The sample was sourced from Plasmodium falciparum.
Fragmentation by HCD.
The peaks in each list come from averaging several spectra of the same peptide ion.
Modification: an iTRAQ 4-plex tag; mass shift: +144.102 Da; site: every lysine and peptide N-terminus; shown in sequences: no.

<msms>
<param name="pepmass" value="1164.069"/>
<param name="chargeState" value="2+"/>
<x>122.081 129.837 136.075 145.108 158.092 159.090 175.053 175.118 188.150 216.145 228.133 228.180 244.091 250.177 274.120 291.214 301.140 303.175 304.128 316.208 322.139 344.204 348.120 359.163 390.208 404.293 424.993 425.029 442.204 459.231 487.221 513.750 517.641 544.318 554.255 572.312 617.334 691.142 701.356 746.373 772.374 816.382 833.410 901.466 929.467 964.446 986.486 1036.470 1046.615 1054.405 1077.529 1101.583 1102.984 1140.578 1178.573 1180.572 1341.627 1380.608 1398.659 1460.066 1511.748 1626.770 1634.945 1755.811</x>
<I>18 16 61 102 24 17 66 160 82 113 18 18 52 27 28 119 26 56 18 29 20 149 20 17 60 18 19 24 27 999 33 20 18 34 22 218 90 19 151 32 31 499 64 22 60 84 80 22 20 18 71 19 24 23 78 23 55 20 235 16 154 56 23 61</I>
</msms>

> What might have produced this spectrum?
AQDIEDIGYTIMSELNSQR
ID confidence: very high

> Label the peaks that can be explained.
136.075	Imm-Y
145.108	cleaved tag
158.092	y1-17
175.118	y1
188.150	a1
216.145	b1
228.133	internal LN
244.091	internal QD
303.175	y2
304.128	internal GYT-18
316.208	a2
322.139	internal GYT
344.204	b2
348.120	internal MSE
390.208	y3
442.204	b3-17
459.231	b3
487.221	y4-17
544.318	a4
572.312	b4
617.334	y5
701.356	b5
746.373	y6
816.382	b6
833.410	y7
901.466	a7
929.467	b7
964.446	y8
986.486	b8
1077.529	y9
1178.573	y10
1341.627	y11
1398.659	y12
1511.748	y13
1626.770	y14
1755.811	y15

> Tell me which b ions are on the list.
b1, b2, b3, b4, b5, b6, b7 and b8.

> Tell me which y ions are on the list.
y1, y2, y3, y5, y6, y7, y8, y9, y10, y11, y12, y13, y14 and y15.

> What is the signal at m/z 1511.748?
The peak at m/z 1511.748 belongs to y13, i.e. the last 13 residues (IGYTIMSELNSQR), charge 1+.